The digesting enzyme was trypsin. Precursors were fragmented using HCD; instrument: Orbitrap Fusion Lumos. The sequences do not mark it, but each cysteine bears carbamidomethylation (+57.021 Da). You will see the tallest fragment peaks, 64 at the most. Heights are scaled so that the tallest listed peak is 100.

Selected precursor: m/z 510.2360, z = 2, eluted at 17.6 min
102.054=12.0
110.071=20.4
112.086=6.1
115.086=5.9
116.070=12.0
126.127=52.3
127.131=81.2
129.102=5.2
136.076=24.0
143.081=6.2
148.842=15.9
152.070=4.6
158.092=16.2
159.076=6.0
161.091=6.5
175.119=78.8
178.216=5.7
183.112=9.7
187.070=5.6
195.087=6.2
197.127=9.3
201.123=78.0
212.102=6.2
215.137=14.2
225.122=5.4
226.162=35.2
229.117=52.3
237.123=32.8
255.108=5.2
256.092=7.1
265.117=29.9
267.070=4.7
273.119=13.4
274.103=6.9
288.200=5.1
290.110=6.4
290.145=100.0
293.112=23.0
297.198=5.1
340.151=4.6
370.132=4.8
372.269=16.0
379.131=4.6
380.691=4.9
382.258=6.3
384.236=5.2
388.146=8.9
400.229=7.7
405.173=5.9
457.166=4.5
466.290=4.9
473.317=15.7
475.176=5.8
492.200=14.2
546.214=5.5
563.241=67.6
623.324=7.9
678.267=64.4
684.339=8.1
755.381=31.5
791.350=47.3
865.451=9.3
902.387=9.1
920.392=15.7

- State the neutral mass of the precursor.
  Evaluating 2 × (m/z − 1.00728) gives 1018.457 Da.

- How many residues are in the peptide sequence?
  9 amino acid residues.

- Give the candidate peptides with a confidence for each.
  VEIDASDDR 99%

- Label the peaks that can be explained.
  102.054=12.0 [E immonium]
110.071=20.4 [n/a]
112.086=6.1 [R-17 immonium]
115.086=5.9 [n/a]
116.070=12.0 [n/a]
126.127=52.3 [n/a]
127.131=81.2 [n/a]
129.102=5.2 [n/a]
136.076=24.0 [n/a]
143.081=6.2 [n/a]
148.842=15.9 [n/a]
152.070=4.6 [n/a]
158.092=16.2 [y1-17]
159.076=6.0 [internal AS]
161.091=6.5 [n/a]
175.119=78.8 [y1]
178.216=5.7 [n/a]
183.112=9.7 [n/a]
187.070=5.6 [internal DA]
195.087=6.2 [n/a]
197.127=9.3 [n/a]
201.123=78.0 [a2]
212.102=6.2 [n/a]
215.137=14.2 [n/a]
225.122=5.4 [n/a]
226.162=35.2 [n/a]
229.117=52.3 [b2]
237.123=32.8 [n/a]
255.108=5.2 [n/a]
256.092=7.1 [internal DAS-18]
265.117=29.9 [n/a]
267.070=4.7 [n/a]
273.119=13.4 [y2-17]
274.103=6.9 [internal DAS]
288.200=5.1 [n/a]
290.110=6.4 [n/a]
290.145=100.0 [y2]
293.112=23.0 [n/a]
297.198=5.1 [n/a]
340.151=4.6 [n/a]
370.132=4.8 [n/a]
372.269=16.0 [n/a]
379.131=4.6 [n/a]
380.691=4.9 [n/a]
382.258=6.3 [n/a]
384.236=5.2 [n/a]
388.146=8.9 [y3-17]
400.229=7.7 [n/a]
405.173=5.9 [y3]
457.166=4.5 [n/a]
466.290=4.9 [n/a]
473.317=15.7 [n/a]
475.176=5.8 [y4-17]
492.200=14.2 [y4]
546.214=5.5 [y5-17]
563.241=67.6 [y5]
623.324=7.9 [n/a]
678.267=64.4 [y6]
684.339=8.1 [n/a]
755.381=31.5 [n/a]
791.350=47.3 [y7]
865.451=9.3 [n/a]
902.387=9.1 [y8-18]
920.392=15.7 [y8]

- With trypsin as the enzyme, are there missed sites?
  No, none.

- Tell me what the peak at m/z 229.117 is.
  The ion observed at m/z 229.117 is b2. It represents the first 2 residues (VE), charge 1+.

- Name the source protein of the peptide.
  Threonine--tRNA ligase (thrS, A0AA45R7E9), residues 591 to 599.

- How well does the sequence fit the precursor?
  Expected m/z 510.2356; deviation +0.7 ppm.